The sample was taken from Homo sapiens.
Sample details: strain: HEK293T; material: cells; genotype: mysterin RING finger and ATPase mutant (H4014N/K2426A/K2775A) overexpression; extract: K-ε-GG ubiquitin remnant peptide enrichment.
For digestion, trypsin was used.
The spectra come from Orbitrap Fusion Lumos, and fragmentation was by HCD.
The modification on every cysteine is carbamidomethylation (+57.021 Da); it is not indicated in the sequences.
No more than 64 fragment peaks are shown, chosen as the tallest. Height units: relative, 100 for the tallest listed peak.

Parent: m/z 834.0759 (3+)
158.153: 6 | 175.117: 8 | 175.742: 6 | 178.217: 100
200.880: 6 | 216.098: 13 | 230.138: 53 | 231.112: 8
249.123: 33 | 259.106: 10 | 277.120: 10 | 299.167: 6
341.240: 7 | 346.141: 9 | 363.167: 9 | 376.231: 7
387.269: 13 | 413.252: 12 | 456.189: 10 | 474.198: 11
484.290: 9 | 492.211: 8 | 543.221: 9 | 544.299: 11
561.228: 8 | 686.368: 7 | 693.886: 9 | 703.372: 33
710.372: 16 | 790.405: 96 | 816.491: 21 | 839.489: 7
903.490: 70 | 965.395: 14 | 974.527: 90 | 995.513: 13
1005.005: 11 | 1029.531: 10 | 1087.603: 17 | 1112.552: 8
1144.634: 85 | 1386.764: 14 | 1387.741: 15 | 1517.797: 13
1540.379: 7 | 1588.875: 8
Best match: EFSQSFDAAMK[GG]GLALSNSDVIR
Confidence in the match: very strong
Could also be: -
Molecular formula: C107H170N30O37S; Theoretical neutral mass: 2499.2064 Da; Bond coverage: 13 of 21; Protein's organism: Homo sapiens
Peak labels:
158.153: 6 [?] | 175.117: 8 [y1] | 175.742: 6 [?] | 178.217: 100 [?]
200.880: 6 [?] | 216.098: 13 [SQ internal] | 230.138: 53 [?] | 231.112: 8 [?]
249.123: 33 [a2] | 259.106: 10 [b2-H2O] | 277.120: 10 [b2] | 299.167: 6 [?]
341.240: 7 [?] | 346.141: 9 [b3-H2O] | 363.167: 9 [FSQ internal] | 376.231: 7 [?]
387.269: 13 [y3] | 413.252: 12 [K[GG]GL internal] | 456.189: 10 [?] | 474.198: 11 [b4-H2O]
484.290: 9 [y4-H2O] | 492.211: 8 [b4] | 543.221: 9 [?] | 544.299: 11 [y10(2+)]
561.228: 8 [b5-H2O] | 686.368: 7 [?] | 693.886: 9 [y12(2+)] | 703.372: 33 [y6]
710.372: 16 [?] | 790.405: 96 [y7] | 816.491: 21 [?] | 839.489: 7 [?]
903.490: 70 [y8] | 965.395: 14 [b9-H2O] | 974.527: 90 [y9] | 995.513: 13 [?]
1005.005: 11 [y18(2+)] | 1029.531: 10 [?] | 1087.603: 17 [y10] | 1112.552: 8 [y20(2+)]
1144.634: 85 [y11] | 1386.764: 14 [y12] | 1387.741: 15 [?] | 1517.797: 13 [y13]
1540.379: 7 [?] | 1588.875: 8 [y14]